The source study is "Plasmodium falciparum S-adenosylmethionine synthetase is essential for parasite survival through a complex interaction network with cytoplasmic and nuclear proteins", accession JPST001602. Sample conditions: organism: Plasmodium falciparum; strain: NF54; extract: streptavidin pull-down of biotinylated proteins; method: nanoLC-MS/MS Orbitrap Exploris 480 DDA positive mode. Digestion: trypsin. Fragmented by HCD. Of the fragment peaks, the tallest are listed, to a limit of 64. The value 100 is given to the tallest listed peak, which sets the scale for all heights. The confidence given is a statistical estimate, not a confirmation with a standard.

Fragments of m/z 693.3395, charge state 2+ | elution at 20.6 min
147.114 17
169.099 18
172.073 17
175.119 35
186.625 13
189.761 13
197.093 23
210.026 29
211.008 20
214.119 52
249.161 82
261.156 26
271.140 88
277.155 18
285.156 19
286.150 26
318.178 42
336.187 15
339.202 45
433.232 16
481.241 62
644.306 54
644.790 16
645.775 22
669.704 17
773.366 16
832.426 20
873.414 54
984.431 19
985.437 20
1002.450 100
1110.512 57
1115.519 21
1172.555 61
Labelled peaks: y1 +K (147.114), y2 +N (261.156), y3 +G (318.178), y4 +Y (481.241), y5 +Y (644.306), y7 +TQ (873.414), y8 +E (1002.450), y10 +GI (1172.555), b2 +VN (214.119), b3 +G (271.140), y8-18 (984.431), y8-17 (985.437), b2-17 (197.093), NG internal (172.073), NGI internal (285.156)
Proposed peptide: VNGIETQYYGNK, high, 99%
Chemical formula: C61H92N16O21
Monoisotopic mass: 1384.6623 Da
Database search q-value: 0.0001
Observed mass: 1384.664 Da
Order not shown by the fragments: V1-N2, T6-Q7